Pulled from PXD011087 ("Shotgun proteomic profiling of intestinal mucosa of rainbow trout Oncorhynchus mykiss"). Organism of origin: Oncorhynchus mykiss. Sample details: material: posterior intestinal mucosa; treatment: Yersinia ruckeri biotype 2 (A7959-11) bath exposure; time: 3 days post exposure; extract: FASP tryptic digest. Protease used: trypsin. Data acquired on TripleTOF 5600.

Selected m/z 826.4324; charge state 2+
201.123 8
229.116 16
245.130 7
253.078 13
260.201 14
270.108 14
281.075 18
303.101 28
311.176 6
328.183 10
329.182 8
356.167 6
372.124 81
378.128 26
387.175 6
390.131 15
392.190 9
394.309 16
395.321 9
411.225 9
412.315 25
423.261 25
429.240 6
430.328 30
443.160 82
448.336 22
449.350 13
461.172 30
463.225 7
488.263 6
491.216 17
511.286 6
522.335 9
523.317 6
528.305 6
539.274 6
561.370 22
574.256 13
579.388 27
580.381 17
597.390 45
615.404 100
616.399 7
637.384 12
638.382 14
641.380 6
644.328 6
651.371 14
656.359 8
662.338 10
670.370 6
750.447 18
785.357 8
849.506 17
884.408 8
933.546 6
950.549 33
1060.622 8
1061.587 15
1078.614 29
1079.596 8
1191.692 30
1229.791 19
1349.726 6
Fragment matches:
- 201.123: internal TV
- 229.116: internal VE
- 260.201: y2
- 303.101: b2
- 329.182: internal QTV
- 372.124: b3-H2O
- 390.131: b3
- 423.261: y3
- 443.160: b4-H2O
- 461.172: b4
- 522.335: y4
- 574.256: b5
- 651.371: y5
- 750.447: y6
- 785.357: b7-H2O
- 849.506: y7
- 884.408: b8-H2O
- 933.546: y8-NH3
- 950.549: y8
- 1060.622: y9-H2O
- 1061.587: y9-NH3
- 1078.614: y9
- 1191.692: y10
Likeliest peptide: [Acetyl]-MESAIQTVVEVYLK, probability 0.99
Share of listed intensity explained: 46%; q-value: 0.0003; Neutral mass: 1650.850 Da; Stretches of unproven order: M1-E2, L13-K14